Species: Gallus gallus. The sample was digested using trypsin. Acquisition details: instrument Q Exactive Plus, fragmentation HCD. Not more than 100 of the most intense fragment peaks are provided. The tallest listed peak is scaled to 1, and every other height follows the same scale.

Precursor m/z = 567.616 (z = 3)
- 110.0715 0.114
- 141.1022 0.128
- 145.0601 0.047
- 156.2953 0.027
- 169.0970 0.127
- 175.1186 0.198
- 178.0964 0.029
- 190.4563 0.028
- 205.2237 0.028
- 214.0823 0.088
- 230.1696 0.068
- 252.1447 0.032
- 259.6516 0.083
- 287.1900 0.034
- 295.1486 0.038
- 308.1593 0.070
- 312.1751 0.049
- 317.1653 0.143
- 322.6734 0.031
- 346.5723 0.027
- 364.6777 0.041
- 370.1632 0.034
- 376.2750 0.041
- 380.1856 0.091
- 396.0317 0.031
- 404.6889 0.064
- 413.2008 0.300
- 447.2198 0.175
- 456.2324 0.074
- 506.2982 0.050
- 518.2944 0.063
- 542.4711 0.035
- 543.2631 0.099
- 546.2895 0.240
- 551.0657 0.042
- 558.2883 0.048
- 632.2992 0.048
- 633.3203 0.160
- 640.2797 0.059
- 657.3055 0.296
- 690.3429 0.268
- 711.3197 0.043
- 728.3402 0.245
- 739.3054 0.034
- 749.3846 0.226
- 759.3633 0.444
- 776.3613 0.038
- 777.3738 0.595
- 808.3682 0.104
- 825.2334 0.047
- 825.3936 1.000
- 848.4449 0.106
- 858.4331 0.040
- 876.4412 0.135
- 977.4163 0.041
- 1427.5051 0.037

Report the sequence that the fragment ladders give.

The precursor ion at m/z 567.616 carries charge 3+, so its neutral mass is 1699.826 Da.

Series: y; read from: C-terminus; start: water plus a proton (19.018):
y1 175.1186: +156.1008 = R
y2 312.1751: +137.0565 = H
y4 456.2324: +144.0573 = a mass that would fit G + S
y5 543.2631: +87.0307 = S
y6 657.3055: +114.0424 = N
y7 728.3402: +71.0347 = A
y8 825.3936: +97.0534 = P
Spacing between the final y ion and MH+: 875.44 = residues not identified by this step

b ladder from the N-terminus, baseline proton = 1.007:
b1 287.1900: +286.1827 = G with the terminal +229.16
b2 447.2198: +160.0298 = C(+57.02)
b3 546.2895: +99.0697 = V
b4 633.3203: +87.0308 = S
b5 690.3429: +57.0226 = G
b6 777.3738: +87.0309 = S
b7 876.4412: +99.0674 = V

Combined: [+229.1629]-GC[+57.0215]VSGSVPANS[144.0573 Da]HR. These steps give only the mass of each gap.

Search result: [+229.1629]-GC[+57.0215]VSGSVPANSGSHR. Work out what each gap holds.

144.0573 = GS (calculated 144.053)
The whole peptide comes to 1699.826 Da, against 1699.826 measured.

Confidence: 99%
Peak labels: 175.1186 [y1], 312.1751 [y2], 456.2324 [y4], 543.2631 [y5], 657.3055 [y6], 728.3402 [y7], 364.6777 [y7²⁺], 825.3936 [y8], 413.2008 [y8²⁺], 287.1900 [b1], 447.2198 [b2], 546.2895 [b3], 633.3203 [b4], 690.3429 [b5], 777.3738 [b6], 876.4412 [b7], 295.1486 [y2-NH3], 640.2797 [y6-NH3], 711.3197 [y7-NH3], 808.3682 [y8-NH3], 404.6889 [y8-NH3²⁺], 759.3633 [b6-H2O], 858.4331 [b7-H2O], 518.2944 [a3], 749.3846 [a6], 848.4449 [a7], 141.1022 [internal PA-CO], 145.0601 [internal SG], 169.0970 [internal PA], 110.0715 [immonium H], 230.1696 [tag ion]